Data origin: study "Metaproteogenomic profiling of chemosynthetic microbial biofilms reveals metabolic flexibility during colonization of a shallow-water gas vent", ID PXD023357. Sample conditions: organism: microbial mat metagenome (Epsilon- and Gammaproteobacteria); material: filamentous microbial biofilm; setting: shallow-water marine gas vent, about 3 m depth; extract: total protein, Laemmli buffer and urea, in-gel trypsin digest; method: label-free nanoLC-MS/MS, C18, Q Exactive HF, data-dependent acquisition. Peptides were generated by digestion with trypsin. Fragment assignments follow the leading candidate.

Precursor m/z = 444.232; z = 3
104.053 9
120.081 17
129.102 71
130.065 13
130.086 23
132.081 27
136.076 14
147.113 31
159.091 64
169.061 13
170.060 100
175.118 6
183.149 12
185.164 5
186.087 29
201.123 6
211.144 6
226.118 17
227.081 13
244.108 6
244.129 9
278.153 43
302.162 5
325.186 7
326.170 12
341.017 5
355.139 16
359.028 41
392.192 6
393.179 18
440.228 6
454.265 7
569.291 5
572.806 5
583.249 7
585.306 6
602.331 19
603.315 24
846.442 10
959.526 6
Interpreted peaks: 104.053 immonium M; 129.102 y1-H2O; 130.086 y1-NH3; 147.113 y1; 159.091 immonium W; 244.108 b2; 278.153 y2; 302.162 y5²⁺; 326.170 internal PID; 355.139 b3-NH3; 393.179 y3; 454.265 internal IDKP; 572.806 y10²⁺; 583.249 b5-NH3; 585.306 y5-H2O; 603.315 y5; 846.442 y7; 959.526 y8
First choice: WGQIDKPIDMK - 99%
PTMs: none; Formula: C60H95N15O17S; Bonds covered: 8 of 10; Observed mass: 1329.674 Da; Order taken from the database: D5-K6, P7-I8